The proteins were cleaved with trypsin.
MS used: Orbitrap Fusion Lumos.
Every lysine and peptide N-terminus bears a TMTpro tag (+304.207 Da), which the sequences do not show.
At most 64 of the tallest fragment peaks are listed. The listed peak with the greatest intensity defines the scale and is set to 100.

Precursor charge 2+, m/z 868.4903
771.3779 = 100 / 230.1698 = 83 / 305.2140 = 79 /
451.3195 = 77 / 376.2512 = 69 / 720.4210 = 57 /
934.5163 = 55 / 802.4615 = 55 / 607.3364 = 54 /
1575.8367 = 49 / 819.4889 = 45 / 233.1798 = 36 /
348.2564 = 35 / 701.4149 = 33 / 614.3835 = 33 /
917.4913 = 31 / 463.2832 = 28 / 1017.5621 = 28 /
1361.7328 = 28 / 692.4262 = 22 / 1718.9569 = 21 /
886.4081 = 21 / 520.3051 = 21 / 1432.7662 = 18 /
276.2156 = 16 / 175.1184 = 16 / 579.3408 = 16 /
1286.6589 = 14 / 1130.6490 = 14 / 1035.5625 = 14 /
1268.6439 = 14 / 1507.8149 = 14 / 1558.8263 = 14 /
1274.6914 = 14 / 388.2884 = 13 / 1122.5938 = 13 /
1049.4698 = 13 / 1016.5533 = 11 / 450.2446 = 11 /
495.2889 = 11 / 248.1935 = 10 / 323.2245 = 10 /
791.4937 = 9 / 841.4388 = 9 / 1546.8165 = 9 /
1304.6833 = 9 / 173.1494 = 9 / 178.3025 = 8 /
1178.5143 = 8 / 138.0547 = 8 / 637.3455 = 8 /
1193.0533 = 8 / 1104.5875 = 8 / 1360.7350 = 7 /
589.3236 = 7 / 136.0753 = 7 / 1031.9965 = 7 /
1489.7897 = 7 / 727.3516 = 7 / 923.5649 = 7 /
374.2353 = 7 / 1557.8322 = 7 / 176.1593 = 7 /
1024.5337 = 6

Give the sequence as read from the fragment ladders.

The 2+ precursor ion, m/z 868.4903, has neutral mass 1734.966 Da.

For the y series, read from the C-terminus and start from water plus a proton (19.018):
y1 451.3195: +432.3017 = K(+304.21)
y2 614.3835: +163.0640 = Y
y3 701.4149: +87.0314 = S
y4 802.4615: +101.0466 = T
y5 917.4913: +115.0298 = D
y6 1016.5533: +99.0620 = V
y ion 1360.7350: +344.1817 = a gap of unknown composition
Between the last y ion and the whole peptide (MH+): 375.24 = A with the terminal +304.21

b series read N-terminus first; origin at a proton (1.007):
b1 376.2512: +375.2439 = A with the terminal +304.21
b2 463.2832: +87.0320 = S
b3 520.3051: +57.0219 = G
b4 607.3364: +87.0313 = S
b5 720.4210: +113.0846 = L/I
b6 819.4889: +99.0679 = V
b7 934.5163: +115.0274 = D
b8 1035.5625: +101.0462 = T
b9 1122.5938: +87.0313 = S
The gap from the last b ion to the whole peptide (MH+, less water) is 595.37, which corresponds to tentatively K(+304.21) + Y, order unknown

The matched sequence, ASGSLVDTSYK, has a theoretical mass of 1734.965 Da. The masses do not tell L from I, so that choice is not read from the ladders.

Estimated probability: 99%
What each peak is: 451.32 y1 +K, 614.38 y2 +Y, 701.41 y3 +S, 802.46 y4 +T, 917.49 y5 +D, 1016.55 y6 +V, 637.35 y9^2 +GSL, 1360.74 y10 +S, 376.25 b1 +A, 463.28 b2 +S, 520.31 b3 +G, 607.34 b4 +S, 720.42 b5 +L, 819.49 b6 +V, 934.52 b7 +D, 1035.56 b8 +T, 1122.59 b9 +S, 450.24 y5-18^2, 589.32 b4-18, 1017.56 b8-18, 1104.59 b9-18, 348.26 a1, 579.34 a4, 692.43 a5, 791.49 a6, 136.08 imm Y, 305.21 tag ion